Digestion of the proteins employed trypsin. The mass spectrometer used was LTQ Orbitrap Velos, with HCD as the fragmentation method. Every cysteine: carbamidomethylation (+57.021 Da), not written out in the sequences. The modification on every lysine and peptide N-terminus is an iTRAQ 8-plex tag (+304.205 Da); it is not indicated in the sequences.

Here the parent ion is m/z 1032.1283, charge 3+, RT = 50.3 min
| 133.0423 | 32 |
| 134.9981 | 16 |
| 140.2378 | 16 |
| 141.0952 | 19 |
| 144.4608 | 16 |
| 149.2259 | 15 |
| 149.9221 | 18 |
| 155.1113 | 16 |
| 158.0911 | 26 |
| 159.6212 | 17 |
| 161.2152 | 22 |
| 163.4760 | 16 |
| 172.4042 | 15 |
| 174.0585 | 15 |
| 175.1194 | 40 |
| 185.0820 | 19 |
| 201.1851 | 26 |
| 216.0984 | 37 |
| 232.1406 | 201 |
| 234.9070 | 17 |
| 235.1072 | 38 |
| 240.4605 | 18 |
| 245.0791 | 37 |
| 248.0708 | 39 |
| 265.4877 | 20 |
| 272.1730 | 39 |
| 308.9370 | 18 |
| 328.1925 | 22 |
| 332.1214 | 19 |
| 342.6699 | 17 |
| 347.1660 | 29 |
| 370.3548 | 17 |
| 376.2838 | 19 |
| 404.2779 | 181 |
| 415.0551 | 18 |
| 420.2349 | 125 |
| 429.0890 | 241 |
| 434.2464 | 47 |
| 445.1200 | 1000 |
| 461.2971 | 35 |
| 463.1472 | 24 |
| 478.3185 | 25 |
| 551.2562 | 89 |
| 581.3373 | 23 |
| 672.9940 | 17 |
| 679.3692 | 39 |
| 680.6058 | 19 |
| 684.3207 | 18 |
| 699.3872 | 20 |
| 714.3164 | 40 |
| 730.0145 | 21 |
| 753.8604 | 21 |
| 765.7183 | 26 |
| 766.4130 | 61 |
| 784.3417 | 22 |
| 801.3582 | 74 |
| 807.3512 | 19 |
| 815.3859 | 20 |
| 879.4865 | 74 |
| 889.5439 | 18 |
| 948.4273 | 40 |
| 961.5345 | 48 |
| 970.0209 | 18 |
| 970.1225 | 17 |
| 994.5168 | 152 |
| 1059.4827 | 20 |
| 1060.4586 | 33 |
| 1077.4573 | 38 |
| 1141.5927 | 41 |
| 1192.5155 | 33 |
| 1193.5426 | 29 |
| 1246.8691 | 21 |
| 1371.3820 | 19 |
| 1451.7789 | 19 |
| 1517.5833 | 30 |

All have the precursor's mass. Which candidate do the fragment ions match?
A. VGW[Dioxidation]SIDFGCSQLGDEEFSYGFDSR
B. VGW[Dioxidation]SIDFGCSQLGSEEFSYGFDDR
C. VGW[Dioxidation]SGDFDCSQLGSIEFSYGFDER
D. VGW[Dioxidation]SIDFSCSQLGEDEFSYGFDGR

Candidate D. Matching b and y ions: 8 for A, 8 for B, 5 for C and 16 for D.

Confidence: high, 90%
Fragment assignments:
133.0423	imm(C(cam))
158.0911	y_1-NH3
175.1194	y_1
232.1406	y_2
347.1660	y_3
376.2838	a_1
404.2779	b_1
461.2971	b_2
551.2562	y_5
679.3692	b_3
714.3164	y_6
766.4130	b_4
784.3417	y_7-NH3
801.3582	y_7
879.4865	b_5
948.4273	y_8
994.5168	b_6
1059.4827	y_9-H2O
1060.4586	y_9-NH3
1077.4573	y_9
1141.5927	b_7
1192.5155	y_10